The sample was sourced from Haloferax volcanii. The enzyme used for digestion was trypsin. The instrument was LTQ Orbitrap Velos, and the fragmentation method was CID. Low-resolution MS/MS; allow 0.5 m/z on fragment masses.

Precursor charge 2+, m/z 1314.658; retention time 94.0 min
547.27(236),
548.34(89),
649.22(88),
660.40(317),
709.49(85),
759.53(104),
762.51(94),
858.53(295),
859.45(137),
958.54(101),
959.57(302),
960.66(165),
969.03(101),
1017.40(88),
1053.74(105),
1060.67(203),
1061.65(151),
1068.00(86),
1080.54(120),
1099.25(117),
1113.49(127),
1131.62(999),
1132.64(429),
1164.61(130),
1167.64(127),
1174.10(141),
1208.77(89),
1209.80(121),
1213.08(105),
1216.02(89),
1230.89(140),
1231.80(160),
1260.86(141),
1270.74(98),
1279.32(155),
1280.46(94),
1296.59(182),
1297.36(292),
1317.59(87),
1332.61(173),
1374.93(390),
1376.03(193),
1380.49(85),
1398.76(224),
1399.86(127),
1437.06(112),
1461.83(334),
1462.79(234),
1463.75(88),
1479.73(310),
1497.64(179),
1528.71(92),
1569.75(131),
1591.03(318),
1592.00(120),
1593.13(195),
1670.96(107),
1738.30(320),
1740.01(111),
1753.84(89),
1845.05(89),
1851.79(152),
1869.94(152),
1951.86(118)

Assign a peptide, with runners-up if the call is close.
FADVTDLEFESGSVATTVVLTVDGR (confidence 99%)

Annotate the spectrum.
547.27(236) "y5",
548.34(89) "y5 isotope",
649.22(88) "b6",
660.40(317) "y6",
709.49(85) "unknown",
759.53(104) "y7",
762.51(94) "b7",
858.53(295) "y8",
859.45(137) "y8 isotope",
958.54(101) "unknown",
959.57(302) "y9",
960.66(165) "y9 isotope",
969.03(101) "unknown",
1017.40(88) "unknown",
1053.74(105) "unknown",
1060.67(203) "y10",
1061.65(151) "y10 isotope",
1068.00(86) "unknown",
1080.54(120) "unknown",
1099.25(117) "unknown",
1113.49(127) "unknown",
1131.62(999) "y11",
1132.64(429) "y11 isotope",
1164.61(130) "unknown",
1167.64(127) "b10",
1174.10(141) "unknown",
1208.77(89) "unknown",
1209.80(121) "unknown",
1213.08(105) "unknown",
1216.02(89) "unknown",
1230.89(140) "y12",
1231.80(160) "unknown",
1260.86(141) "unknown",
1270.74(98) "unknown",
1279.32(155) "unknown",
1280.46(94) "unknown",
1296.59(182) "unknown",
1297.36(292) "unknown",
1317.59(87) "y13",
1332.61(173) "unknown",
1374.93(390) "y14",
1376.03(193) "y14 isotope",
1380.49(85) "b13-H2O",
1398.76(224) "b13",
1399.86(127) "b13 isotope",
1437.06(112) "unknown",
1461.83(334) "y15",
1462.79(234) "y15 isotope",
1463.75(88) "unknown",
1479.73(310) "b14-H2O",
1497.64(179) "b14",
1528.71(92) "unknown",
1569.75(131) "unknown",
1591.03(318) "y16",
1592.00(120) "y16 isotope",
1593.13(195) "unknown",
1670.96(107) "unknown",
1738.30(320) "y17",
1740.01(111) "unknown",
1753.84(89) "unknown",
1845.05(89) "unknown",
1851.79(152) "b18-H2O",
1869.94(152) "b18",
1951.86(118) "unknown"

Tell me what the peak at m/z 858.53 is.
m/z 858.53 is identified as y8, representing the last 8 residues (VVLTVDGR), charge 1+.

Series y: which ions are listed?
y5, y6, y7, y8, y9, y10, y11, y12, y13, y14, y15, y16 and y17.